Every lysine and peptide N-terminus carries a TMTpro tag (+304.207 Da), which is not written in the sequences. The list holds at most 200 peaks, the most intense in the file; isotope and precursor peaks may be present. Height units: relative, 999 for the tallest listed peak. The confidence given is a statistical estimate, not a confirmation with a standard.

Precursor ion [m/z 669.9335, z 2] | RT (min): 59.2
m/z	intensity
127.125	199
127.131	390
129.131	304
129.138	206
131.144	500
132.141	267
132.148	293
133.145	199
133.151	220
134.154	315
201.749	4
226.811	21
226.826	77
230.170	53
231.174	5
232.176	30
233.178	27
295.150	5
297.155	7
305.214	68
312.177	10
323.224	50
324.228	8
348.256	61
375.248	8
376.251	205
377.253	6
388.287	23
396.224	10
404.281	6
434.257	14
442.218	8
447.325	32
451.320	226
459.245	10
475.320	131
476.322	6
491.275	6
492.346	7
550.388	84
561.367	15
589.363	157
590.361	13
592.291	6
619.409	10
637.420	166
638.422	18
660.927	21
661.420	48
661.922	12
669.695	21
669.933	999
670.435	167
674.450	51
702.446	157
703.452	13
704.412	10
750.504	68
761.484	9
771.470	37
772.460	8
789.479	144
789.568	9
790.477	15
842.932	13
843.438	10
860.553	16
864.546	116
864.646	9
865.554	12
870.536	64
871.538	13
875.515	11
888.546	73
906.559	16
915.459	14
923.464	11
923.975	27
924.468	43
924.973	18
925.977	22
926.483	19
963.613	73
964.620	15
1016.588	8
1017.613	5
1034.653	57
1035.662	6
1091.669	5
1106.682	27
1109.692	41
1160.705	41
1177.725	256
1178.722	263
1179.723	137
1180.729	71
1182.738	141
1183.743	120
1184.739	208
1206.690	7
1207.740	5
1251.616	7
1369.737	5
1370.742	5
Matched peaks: 451.32 is y1+ +K, 550.39 is y2+ +V, 637.42 is y3+ +S, 750.50 is y4+ +L, 864.55 is y5+ +N, 963.61 is y6+ +V, 376.25 is b1+ +A, 475.32 is b2+ +V, 589.36 is b3+ +N, 702.45 is b4+ +L, 789.48 is b5+ +S, 888.55 is b6+ +V, 619.41 is y3-H2O+, 771.47 is b5-H2O+, 870.54 is b6-H2O+, 348.26 is a1+, 447.33 is a2+, 561.37 is a3+, 674.45 is a4+, 761.48 is a5+, 860.55 is a6+, 660.93 is parent-H2O++, 661.42 is parent-NH3++, 669.93 is parent++, 305.21 is intact tag, 127.13 is tag reporter, 127.13 is tag reporter, 129.13 is tag reporter, 129.14 is tag reporter, 131.14 is tag reporter, 132.14 is tag reporter, 132.15 is tag reporter, 133.15 is tag reporter, 133.15 is tag reporter, 134.15 is tag reporter, 377.25 is b1+ iso1, 476.32 is b2+ iso1, 590.36 is b3+ iso1, 638.42 is y3+ iso1, 661.92 is parent-NH3++ iso1, 670.44 is parent++ iso1, 703.45 is b4+ iso1, 790.48 is b5+ iso1, 865.55 is y5+ iso1, 871.54 is b6-H2O+ iso1, 964.62 is y6+ iso1
Peptide candidates:
1) AVNLSVK | high, 99%
Formula: C48[13C]14H109N11[15N]4O16
Monoisotopic mass: 1337.8528 Da
Bonds covered: 6 of 6
Source protein: Probable cell wall hydrolase (cwlJ, Q6MP72)
Organism: Bdellovibrio bacteriovorus
Precursor neutral mass: 1337.852 Da

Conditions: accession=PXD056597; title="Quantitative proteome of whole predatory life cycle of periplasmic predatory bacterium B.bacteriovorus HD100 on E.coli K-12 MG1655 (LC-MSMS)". This sample is of Bdellovibrio bacteriovorus HD100 origin. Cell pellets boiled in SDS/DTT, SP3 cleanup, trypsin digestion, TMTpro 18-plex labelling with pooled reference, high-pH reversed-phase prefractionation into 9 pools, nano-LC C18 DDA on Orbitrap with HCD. The sample: strain: HD100 and K-12 MG1655; material: cell pellet; genotype: wild type; medium: Ca/HEPES buffer. The protease here was trypsin. The instrument in this experiment was Orbitrap Fusion Lumos.